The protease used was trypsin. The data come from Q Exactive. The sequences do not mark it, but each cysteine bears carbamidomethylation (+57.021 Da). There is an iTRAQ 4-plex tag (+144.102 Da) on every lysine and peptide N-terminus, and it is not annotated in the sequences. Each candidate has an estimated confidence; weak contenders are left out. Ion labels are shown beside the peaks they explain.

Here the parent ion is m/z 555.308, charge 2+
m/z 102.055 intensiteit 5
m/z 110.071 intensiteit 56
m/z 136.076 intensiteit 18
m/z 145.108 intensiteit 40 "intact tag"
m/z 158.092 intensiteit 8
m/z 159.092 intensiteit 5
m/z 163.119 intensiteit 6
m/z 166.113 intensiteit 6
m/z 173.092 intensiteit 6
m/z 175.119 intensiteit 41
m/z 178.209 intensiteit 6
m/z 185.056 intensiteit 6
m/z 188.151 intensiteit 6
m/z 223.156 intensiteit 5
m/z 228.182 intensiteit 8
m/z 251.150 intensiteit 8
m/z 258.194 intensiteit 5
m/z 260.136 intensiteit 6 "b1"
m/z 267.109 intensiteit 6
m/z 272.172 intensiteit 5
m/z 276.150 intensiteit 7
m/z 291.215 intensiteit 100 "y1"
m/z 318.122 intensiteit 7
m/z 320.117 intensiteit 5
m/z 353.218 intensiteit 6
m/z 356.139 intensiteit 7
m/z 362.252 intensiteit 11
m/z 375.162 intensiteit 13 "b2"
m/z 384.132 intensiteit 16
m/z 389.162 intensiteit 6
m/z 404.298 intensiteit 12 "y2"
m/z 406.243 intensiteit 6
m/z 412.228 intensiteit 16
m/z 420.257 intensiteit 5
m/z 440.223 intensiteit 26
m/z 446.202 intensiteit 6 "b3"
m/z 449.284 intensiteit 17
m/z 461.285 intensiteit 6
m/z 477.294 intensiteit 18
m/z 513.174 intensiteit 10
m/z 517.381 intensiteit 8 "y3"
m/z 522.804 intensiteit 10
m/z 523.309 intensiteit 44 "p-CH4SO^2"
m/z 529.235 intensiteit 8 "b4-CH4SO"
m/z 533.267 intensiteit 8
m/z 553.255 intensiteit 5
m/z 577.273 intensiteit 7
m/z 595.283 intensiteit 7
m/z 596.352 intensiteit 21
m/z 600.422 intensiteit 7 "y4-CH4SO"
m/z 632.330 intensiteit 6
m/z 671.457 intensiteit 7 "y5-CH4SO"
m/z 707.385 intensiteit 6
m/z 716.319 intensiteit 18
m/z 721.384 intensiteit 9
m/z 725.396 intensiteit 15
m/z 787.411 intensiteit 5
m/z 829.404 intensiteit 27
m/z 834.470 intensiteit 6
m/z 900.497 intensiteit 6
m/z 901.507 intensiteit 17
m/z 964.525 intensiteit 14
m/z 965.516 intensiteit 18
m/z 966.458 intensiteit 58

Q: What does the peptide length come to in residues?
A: The peptide is 7 residues long.

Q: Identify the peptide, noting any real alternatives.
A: DDAM[Oxidation]LLK
Conf.: 98%
Could also be: none found

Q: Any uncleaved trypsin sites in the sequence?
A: No site was missed.

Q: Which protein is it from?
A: 60 kDa heat shock protein, mitochondrial (Hspd1, P63038), residues 353 to 359; the same sequence is also encoded elsewhere (other genes: 1).